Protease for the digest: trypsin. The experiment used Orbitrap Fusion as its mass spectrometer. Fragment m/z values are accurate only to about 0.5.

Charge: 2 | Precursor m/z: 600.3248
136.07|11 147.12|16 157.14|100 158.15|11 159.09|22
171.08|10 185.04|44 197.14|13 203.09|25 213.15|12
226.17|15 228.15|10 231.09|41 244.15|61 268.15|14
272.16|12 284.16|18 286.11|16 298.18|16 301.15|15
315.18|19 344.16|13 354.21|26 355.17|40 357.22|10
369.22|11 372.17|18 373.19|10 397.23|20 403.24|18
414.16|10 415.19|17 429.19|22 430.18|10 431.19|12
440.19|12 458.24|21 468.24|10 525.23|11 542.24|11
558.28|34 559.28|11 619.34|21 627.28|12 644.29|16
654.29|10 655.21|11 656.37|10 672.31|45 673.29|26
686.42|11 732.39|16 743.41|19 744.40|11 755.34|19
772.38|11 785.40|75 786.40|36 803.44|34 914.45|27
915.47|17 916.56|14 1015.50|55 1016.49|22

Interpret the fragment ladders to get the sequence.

Neutral mass 1198.635 Da (precursor m/z 600.3248, 2+).

y series, read from the C-terminus, beginning at water plus a proton (19.018):
y1 147.12: +128.10 = K/Q
y2 244.15: +97.03 = P
y3 372.17: +128.02 = K/Q
y4 558.28: +186.11 = W
y5 672.31: +114.03 = N
y6 785.40: +113.09 = L/I
y7 914.45: +129.05 = E
y8 1015.50: +101.05 = T
Difference between MH+ and the last y ion: 184.14 = a gap that could be A + L/I, or P + S

b series, N-terminal residue first, counted from a proton (1.007):
b2 185.04: +184.03 = a gap that could be A + L/I, or P + S
b3 286.11: +101.07 = T
b4 415.19: +129.08 = E

These steps get as far as [184.03]TELNW(K/Q)P(K/Q), leaving the gaps open. Leu and Ile weigh the same, so both are written L.

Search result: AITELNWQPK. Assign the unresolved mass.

184.03 Da is AI, whose residues add up to 184.121.
Whole peptide: calculated 1198.635 Da, measured 1198.635.

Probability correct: 99%
Marked peaks:
- y1+, 147.12
- a2+, 157.14
- imm W, 159.09
- b2+, 185.04
- y2-H2O+, 226.17
- y2+, 244.15
- b3-H2O+, 268.15
- b3+, 286.11
- y3-H2O+, 354.21
- y3-NH3+, 355.17
- y3+, 372.17
- b4-H2O+, 397.23
- b4+, 415.19
- y4+, 558.28
- y4+ M+1, 559.28
- y5+, 672.31
- y5+ M+1, 673.29
- y6+, 785.40
- y6+ M+1, 786.40
- y7+, 914.45
- y7+ M+1, 915.47
- y8+, 1015.50
- y8+ M+1, 1016.49